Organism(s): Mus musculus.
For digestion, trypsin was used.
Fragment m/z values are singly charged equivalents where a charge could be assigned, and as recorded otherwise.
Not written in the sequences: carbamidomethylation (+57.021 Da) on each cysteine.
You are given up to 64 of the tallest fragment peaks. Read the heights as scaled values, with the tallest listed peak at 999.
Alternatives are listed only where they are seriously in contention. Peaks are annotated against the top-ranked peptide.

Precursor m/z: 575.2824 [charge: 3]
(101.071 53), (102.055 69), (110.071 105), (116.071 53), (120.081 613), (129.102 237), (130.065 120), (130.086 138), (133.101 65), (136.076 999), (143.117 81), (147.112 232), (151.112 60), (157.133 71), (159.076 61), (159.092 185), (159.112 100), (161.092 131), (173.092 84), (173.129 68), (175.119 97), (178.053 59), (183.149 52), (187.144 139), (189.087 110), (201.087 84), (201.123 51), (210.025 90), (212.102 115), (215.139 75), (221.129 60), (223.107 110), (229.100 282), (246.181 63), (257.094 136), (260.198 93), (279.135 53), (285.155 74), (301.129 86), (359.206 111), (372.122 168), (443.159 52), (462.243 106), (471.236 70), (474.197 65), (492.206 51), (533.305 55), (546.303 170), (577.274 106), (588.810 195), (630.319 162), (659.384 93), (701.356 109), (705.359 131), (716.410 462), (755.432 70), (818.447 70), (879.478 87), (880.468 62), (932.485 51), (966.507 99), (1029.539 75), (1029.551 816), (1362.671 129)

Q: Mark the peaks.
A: [(147.112, "y1"), (246.181, "y2"), (546.303, "y4"), (659.384, "y5"), (716.410, "y6"), (879.478, "y7"), (966.507, "y8"), (189.087, "b2"), (129.102, "y1-H2O"), (130.086, "y1-NH3"), (492.206, "b5-H2O"), (161.092, "a2"), (285.155, "int GIN"), (471.236, "int GINW"), (120.081, "Imm-F"), (136.076, "Imm-Y"), (159.092, "Imm-W")]

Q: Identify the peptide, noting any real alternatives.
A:
1) TSGYTFTSYGINWVK - 0.99

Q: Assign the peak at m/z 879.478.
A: The m/z 879.478 peak is y7, meaning the last 7 residues (YGINWVK), charge 1+.